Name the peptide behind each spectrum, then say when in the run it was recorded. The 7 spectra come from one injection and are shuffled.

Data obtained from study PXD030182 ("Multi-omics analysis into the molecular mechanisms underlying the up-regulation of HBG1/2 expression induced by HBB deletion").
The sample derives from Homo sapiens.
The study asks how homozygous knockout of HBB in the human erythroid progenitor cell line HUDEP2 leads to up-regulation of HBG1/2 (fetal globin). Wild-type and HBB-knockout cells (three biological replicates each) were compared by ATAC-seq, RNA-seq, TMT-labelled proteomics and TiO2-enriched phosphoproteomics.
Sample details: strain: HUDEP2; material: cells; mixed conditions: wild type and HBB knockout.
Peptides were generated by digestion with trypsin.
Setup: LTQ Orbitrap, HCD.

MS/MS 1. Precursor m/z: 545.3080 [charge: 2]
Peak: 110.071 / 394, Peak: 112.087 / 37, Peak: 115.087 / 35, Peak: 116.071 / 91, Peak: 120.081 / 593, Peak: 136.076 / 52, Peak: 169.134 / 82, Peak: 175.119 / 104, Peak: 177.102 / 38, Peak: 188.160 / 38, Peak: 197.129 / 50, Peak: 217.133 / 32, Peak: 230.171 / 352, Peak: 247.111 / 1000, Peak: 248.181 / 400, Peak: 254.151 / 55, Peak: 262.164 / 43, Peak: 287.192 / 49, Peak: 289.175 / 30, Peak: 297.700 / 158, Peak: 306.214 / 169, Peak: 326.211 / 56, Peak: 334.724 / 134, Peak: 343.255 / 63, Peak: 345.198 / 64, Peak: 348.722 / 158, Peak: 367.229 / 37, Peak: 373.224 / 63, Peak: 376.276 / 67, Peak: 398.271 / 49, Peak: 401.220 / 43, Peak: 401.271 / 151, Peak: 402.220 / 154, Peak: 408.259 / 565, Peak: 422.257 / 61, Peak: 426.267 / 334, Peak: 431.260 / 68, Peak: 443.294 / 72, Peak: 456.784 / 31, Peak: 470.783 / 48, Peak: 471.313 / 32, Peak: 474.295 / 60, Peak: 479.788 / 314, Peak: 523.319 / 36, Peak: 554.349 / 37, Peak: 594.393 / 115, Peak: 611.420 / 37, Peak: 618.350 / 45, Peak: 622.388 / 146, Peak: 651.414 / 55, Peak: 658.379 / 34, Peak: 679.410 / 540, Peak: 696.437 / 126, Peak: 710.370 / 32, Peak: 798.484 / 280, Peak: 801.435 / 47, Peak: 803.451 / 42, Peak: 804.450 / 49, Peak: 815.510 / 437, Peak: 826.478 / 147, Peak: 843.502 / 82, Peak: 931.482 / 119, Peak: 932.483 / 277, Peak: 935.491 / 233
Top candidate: (+229.16)-GRPVGFPM
How sure: 90%
Also possible: none
Peak annotations:
- 247.11: y2
- 120.08: immonium F
- 679.41: b5-NH3
- 815.51: a6
- 230.17: intact tag
- 426.27: b2-NH3
- 348.72: b5^2
- 402.22: y7^2
- 826.48: b6-NH3
- 622.39: b4-NH3
- 696.44: b5
- 843.50: b6
- 443.29: b2
- 422.26: b6^2
- 254.15: int(PVG)
- 287.19: b1
- 470.78: b7^2
- 401.22: int(PVGF)
- 112.09: immonium R-NH3
- 523.32: b3-NH3
Retention time: 68.8 min

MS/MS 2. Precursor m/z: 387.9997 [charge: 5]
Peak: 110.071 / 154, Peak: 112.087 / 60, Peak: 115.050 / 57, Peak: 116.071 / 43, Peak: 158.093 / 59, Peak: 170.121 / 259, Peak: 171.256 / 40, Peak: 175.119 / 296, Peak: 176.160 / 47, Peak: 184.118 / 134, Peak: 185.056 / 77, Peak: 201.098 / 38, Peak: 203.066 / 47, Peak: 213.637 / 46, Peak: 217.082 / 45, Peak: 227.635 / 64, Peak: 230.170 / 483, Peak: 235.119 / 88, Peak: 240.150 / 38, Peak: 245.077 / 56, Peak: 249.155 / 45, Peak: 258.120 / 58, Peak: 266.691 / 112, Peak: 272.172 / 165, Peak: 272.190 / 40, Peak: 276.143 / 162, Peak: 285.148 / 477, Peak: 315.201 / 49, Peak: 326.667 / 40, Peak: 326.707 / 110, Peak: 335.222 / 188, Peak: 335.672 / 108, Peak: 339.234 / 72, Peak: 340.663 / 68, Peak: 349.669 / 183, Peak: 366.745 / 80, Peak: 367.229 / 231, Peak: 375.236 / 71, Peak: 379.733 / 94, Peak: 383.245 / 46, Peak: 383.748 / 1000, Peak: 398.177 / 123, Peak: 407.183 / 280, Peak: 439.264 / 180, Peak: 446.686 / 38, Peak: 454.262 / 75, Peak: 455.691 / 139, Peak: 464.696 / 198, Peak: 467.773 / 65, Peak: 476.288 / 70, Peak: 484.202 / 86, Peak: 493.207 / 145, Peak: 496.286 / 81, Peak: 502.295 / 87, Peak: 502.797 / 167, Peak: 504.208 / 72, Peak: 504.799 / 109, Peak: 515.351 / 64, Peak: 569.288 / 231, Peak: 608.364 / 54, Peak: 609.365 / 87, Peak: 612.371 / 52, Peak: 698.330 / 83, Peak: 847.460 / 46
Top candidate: (+229.16)-HSDEN(+0.98)DGGQPHK(+229.16)R
How sure: 98%
Also possible: none
Peak annotations:
- 383.75: y4^2
- 230.17: intact tag
- 285.15: b3^2
- 175.12: y1
- 407.18: b5^2
- 367.23: b1
- 569.29: b3
- 464.70: b6^2
- 335.22: y3^2
- 349.67: b4^2
- 439.26: y5-NH3^2
- 276.14: b3-H2O^2
- 110.07: immonium H
- 493.21: b7^2
- 455.69: b6-H2O^2
- 184.12: b1^2
- 398.18: b5-H2O^2
- 266.69: y2^2
- 326.71: y3-NH3^2
- 504.80: y7^2
- 235.12: int(PH)
- 484.20: b7-H2O^2
- 698.33: b4
- 496.29: y7-NH3^2
- 185.06: int(SD-H2O)
- 454.26: b2
- 339.23: a1
- 375.24: y4-NH3^2
- 476.29: y6^2
- 340.66: b4-H2O^2
- 467.77: y6-NH3^2
- 227.64: b2^2
- 515.35: y2-NH3
- 112.09: immonium R-NH3
- 158.09: y1-NH3
- 115.05: int(GG)
- 245.08: int(DE)
- 203.07: int(SD)
- 217.08: int(DE-CO)
Retention time: 15.0 min

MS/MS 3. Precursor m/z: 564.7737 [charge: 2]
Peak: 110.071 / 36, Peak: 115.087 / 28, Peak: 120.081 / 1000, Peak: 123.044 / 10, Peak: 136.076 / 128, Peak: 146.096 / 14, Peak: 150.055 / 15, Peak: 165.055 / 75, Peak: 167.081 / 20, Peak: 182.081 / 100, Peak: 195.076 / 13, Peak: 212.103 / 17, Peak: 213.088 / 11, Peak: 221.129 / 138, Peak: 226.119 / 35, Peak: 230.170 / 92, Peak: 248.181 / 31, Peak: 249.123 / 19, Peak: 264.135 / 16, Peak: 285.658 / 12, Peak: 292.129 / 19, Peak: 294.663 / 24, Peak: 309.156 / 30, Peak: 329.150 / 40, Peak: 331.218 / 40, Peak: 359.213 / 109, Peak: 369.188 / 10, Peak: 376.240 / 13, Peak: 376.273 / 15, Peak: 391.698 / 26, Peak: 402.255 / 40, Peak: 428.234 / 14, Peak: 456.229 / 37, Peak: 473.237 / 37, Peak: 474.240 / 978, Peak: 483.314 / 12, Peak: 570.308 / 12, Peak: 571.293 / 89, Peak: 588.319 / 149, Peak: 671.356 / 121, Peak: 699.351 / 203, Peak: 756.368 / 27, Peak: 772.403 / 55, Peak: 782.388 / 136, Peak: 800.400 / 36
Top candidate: (+229.16)-EDPQTFY
How sure: 99%
Also possible: none
Peak annotations:
- 120.08: immonium F
- 474.24: b2
- 699.35: b4
- 221.13: int(TF-CO)
- 782.39: b5-H2O
- 136.08: immonium Y
- 671.36: a4
- 359.21: b1
- 182.08: y1
- 230.17: intact tag
- 571.29: b3
- 772.40: a5
- 329.15: y2
- 331.22: a1
- 456.23: b2-H2O
- 800.40: b5
- 226.12: int(PQ)
- 249.12: int(TF)
- 213.09: int(DP)
Retention time: 65.5 min

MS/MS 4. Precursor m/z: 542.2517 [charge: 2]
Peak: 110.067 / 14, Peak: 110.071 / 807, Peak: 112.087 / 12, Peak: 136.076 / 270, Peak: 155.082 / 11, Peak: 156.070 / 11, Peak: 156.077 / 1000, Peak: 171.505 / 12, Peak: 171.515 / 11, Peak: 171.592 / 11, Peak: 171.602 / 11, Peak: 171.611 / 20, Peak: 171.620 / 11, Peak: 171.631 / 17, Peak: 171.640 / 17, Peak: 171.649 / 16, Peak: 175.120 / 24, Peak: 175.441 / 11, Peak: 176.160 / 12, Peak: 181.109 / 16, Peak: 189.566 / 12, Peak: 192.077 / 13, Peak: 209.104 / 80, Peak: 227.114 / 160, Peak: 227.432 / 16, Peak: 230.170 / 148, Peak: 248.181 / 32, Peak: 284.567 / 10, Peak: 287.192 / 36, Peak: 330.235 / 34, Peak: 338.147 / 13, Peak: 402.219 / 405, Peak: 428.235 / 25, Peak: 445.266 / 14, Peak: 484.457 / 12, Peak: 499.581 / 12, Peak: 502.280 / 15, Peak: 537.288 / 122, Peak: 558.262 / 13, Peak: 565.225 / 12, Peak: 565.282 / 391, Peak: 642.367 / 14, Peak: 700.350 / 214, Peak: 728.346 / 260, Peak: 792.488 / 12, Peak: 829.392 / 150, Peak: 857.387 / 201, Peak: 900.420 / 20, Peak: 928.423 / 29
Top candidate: (+229.16)-GDYYEAH
How sure: 98%
Also possible: none
Peak annotations:
- 156.08: y1
- 110.07: immonium H
- 402.22: b2
- 565.28: b3
- 136.08: immonium Y
- 728.35: b4
- 700.35: a4
- 857.39: b5
- 227.11: y2
- 829.39: a5
- 230.17: intact tag
- 537.29: a3
- 209.10: y2-H2O
- 287.19: b1
- 928.42: b6
- 338.15: y3-H2O
Retention time: 30.8 min

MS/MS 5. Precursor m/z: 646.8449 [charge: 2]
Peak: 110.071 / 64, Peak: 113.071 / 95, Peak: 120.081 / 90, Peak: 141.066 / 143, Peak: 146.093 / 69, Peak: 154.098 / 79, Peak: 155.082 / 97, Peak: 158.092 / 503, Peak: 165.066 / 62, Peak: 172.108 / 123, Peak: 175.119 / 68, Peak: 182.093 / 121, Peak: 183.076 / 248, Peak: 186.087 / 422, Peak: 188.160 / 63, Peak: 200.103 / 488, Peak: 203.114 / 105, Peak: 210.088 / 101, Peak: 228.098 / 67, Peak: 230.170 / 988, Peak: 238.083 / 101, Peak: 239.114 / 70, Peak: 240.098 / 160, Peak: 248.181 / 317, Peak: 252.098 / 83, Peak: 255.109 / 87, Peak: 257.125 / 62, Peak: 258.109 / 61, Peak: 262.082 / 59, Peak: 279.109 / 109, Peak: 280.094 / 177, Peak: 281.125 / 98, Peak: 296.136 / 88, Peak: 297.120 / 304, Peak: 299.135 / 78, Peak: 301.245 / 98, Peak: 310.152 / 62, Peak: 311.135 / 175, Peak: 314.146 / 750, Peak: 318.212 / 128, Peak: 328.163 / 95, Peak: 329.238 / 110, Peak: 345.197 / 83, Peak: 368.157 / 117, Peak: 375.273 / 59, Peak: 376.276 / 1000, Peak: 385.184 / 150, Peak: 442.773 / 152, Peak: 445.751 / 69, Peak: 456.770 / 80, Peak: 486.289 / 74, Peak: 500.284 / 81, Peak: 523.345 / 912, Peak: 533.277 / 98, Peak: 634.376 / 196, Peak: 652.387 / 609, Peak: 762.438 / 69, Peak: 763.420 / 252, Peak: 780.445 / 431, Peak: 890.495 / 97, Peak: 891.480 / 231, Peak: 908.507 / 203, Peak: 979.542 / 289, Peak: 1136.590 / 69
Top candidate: NAQAQQEFK(+229.16)
How sure: 99%
Also possible: none
Peak annotations:
- 376.28: y1
- 230.17: intact tag
- 523.35: y2
- 314.15: b3
- 652.39: y3
- 158.09: a2
- 200.10: int(AQ)
- 780.45: y4
- 186.09: b2
- 297.12: b3-NH3
- 979.54: y6
- 763.42: y4-NH3
- 891.48: y5-NH3
- 908.51: y5
- 634.38: y3-H2O
- 240.10: int(QE-H2O)
- 385.18: b4
- 172.11: int(AQ-CO)
- 368.16: b4-NH3
- 890.50: y5-H2O
- 328.16: int(QAQ)
- 120.08: immonium F
- 296.14: b3-H2O
- 445.75: y5-H2O^2
- 762.44: y4-H2O
- 257.13: int(QQ)
- 258.11: int(QE)
Retention time: 30.7 min

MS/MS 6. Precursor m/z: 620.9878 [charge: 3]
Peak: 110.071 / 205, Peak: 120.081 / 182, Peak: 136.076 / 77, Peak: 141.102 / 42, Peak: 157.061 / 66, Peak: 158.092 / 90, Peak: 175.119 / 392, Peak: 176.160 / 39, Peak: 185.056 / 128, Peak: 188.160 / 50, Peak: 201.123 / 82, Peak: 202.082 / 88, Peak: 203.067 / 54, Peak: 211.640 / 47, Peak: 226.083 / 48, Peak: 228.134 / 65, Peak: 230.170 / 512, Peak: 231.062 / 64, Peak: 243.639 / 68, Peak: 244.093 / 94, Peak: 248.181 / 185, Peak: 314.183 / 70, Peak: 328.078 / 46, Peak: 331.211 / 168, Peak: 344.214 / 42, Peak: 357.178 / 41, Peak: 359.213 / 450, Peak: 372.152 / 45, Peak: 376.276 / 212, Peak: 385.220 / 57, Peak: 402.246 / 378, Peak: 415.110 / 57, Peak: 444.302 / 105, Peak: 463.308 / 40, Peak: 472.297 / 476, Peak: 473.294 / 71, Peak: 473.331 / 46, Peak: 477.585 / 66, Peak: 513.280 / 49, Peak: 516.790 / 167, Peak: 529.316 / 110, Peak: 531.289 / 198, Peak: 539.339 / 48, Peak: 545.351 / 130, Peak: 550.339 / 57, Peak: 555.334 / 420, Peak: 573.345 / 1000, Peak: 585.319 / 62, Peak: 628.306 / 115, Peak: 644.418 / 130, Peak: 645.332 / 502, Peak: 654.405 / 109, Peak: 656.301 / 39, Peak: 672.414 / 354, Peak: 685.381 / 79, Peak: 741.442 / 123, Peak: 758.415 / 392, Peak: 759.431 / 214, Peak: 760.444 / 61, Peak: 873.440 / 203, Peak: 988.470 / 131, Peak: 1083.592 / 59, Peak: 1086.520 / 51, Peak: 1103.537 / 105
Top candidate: (+229.16)-ELTVSNN(+0.98)DINEAGVR
How sure: 95%
Also possible: none
Peak annotations:
- 573.35: b3
- 230.17: intact tag
- 645.33: y6
- 472.30: b2
- 359.21: b1
- 555.33: b3-H2O
- 758.42: y7
- 175.12: y1
- 402.25: y4
- 672.41: b4
- 873.44: y8
- 531.29: y5
- 331.21: y3
- 988.47: y9
- 545.35: a3
- 644.42: a4
- 741.44: b5-H2O
- 628.31: y6-NH3
- 654.41: b4-H2O
- 1103.54: b8
- 444.30: a2
- 244.09: int(NE)
- 158.09: y1-NH3
- 202.08: int(SN)
- 201.12: int(TV)
- 314.18: y3-NH3
- 228.13: int(IN)
- 231.06: int(N(+0.98)D)
- 385.22: y4-NH3
- 203.07: int(N(+0.98)D-CO)
- 1086.52: b8-NH3
- 513.28: y5-H2O
- 226.08: int(NE-H2O)
- 372.15: int(NEAG)
- 357.18: int(INE)
Retention time: 63.4 min

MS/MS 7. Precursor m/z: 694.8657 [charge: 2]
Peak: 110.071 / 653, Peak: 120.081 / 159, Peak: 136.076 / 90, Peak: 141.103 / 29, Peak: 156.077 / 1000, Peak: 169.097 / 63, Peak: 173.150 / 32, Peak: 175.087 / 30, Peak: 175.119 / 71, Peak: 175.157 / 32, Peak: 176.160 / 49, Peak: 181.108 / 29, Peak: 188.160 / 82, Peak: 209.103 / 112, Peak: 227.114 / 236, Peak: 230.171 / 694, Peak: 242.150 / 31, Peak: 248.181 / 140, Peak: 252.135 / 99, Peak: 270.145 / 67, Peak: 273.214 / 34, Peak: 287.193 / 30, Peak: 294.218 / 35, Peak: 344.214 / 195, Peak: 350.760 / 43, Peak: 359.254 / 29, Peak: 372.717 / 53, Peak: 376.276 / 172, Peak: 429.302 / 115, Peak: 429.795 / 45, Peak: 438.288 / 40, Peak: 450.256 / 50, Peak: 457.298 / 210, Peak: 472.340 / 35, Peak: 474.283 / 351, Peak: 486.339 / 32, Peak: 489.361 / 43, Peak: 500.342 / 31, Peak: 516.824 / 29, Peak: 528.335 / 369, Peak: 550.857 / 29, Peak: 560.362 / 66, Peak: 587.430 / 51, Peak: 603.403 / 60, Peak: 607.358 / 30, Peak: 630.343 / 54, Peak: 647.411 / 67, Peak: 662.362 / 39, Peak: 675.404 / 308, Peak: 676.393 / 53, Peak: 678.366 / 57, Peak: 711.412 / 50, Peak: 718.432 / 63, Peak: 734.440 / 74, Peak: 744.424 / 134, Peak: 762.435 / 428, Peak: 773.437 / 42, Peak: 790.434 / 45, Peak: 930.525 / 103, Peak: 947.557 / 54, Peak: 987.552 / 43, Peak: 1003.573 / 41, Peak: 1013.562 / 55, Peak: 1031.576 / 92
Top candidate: (+229.16)-NLAFSPATMAH
How sure: 99%
Also possible: none
Peak annotations:
- 156.08: y1
- 230.17: intact tag
- 110.07: immonium H
- 762.44: b5
- 528.34: b3
- 675.40: b4
- 227.11: y2
- 457.30: b2
- 344.21: b1
- 120.08: immonium F
- 744.42: b5-H2O
- 429.30: a2
- 209.10: y2-H2O
- 930.53: b7
- 252.14: int(PAT-H2O)
- 1031.58: b8
- 734.44: a5
- 270.15: int(PAT)
- 647.41: a4
- 169.10: int(PA)
- 1013.56: b8-H2O
- 1003.57: a8
- 500.34: a3
- 141.10: int(PA-CO)
Retention time: 76.9 min